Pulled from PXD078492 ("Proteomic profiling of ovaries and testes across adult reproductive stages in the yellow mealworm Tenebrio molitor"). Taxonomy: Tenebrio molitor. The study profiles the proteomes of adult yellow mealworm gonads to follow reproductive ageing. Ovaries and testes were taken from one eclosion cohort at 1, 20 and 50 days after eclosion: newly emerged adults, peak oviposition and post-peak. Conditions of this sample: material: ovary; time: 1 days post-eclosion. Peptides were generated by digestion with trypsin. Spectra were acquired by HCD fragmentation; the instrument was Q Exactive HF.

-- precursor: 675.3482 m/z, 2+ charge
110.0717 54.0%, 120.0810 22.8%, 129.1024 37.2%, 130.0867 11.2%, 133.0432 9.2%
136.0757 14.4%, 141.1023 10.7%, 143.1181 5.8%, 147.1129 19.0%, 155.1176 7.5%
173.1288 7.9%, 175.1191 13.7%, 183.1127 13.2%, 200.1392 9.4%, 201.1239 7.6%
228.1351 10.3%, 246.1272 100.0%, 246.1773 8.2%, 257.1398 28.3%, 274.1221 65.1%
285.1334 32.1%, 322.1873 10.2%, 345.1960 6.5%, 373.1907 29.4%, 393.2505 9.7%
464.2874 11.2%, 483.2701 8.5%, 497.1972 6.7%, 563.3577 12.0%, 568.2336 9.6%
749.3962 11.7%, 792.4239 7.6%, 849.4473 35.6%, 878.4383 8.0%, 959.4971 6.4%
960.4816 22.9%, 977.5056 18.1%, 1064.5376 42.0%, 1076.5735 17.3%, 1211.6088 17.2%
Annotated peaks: 147.1129 (y1) | 393.2505 (y3) | 464.2874 (y4) | 563.3577 (y5) | 792.4239 (y8) | 849.4473 (y9) | 977.5056 (y10) | 1076.5735 (y11) | 274.1221 (b2) | 373.1907 (b3) | 129.1024 (y1-H2O) | 130.0867 (y1-NH3) | 959.4971 (y10-H2O) | 960.4816 (y10-NH3) | 133.0432 (a1) | 246.1272 (a2) | 345.1960 (a3) | 200.1392 (int. VQ-CO) | 228.1351 (int. VQ) | 120.0810 (F immonium)
Assignment: C[Carbamidomethyl]LVQGGGDVAFVK 0.99
Calculated mass: 1348.6809 Da
Error: +0.7 ppm
Explained intensity: 59%
Bond coverage: 8 of 12
Protein match: Transferrin-like domain-containing protein (GEV33_008718, A0A8J6LC27)
Organism: Tenebrio molitor
Measured neutral mass: 1348.682 Da